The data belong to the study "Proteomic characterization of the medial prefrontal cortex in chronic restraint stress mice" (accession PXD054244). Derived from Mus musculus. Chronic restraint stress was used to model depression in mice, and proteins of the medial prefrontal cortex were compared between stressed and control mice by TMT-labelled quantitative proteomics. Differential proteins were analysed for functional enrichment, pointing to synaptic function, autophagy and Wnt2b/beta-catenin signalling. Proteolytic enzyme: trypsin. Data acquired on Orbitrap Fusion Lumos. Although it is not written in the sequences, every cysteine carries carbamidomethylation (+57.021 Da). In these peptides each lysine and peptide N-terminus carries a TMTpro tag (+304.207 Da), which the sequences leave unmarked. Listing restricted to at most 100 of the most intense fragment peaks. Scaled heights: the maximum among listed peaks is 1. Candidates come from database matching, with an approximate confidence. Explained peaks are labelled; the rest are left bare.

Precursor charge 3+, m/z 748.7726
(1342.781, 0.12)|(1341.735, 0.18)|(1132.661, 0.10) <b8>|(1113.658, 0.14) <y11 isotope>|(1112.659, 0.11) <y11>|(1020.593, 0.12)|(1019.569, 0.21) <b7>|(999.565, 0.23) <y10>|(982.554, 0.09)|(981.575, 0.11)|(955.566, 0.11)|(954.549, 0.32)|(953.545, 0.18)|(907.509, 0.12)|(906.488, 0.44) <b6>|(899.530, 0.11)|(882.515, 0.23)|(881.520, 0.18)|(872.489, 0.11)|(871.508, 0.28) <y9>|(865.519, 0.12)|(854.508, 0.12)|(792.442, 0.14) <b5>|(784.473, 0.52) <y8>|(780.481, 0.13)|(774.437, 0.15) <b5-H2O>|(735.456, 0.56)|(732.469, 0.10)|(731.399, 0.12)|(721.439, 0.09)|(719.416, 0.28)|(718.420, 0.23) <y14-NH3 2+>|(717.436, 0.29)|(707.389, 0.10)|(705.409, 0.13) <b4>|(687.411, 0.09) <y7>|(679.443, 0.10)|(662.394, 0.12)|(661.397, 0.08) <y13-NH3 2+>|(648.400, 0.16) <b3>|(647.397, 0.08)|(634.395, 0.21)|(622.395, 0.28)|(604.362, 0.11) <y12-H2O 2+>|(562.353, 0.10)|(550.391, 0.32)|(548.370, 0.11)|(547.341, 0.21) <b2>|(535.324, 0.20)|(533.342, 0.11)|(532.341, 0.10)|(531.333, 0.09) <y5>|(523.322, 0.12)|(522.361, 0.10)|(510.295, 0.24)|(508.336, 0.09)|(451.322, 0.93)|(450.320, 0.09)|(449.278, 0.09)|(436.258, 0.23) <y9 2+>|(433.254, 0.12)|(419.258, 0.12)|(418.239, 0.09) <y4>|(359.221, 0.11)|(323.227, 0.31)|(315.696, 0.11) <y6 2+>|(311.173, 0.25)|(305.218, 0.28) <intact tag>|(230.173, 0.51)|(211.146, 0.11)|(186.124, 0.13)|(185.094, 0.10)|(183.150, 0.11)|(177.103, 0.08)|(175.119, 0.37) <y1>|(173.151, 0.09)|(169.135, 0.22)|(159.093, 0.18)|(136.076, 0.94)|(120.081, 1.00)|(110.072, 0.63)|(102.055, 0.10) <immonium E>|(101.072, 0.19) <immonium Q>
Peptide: ELTGSNLLLQSPGVLTAAR
Probability: 0.99
Modified residues: only the fixed ones
Chemical formula: C92[13C]7H171N25[15N]2O31
Monoisotopic mass: 2243.2810 Da
Share of listed intensity explained: 28%
Cleavages seen: 15 of 18
Protein: Protein EVI2A (Evi2a, P20934)
Location: 193-211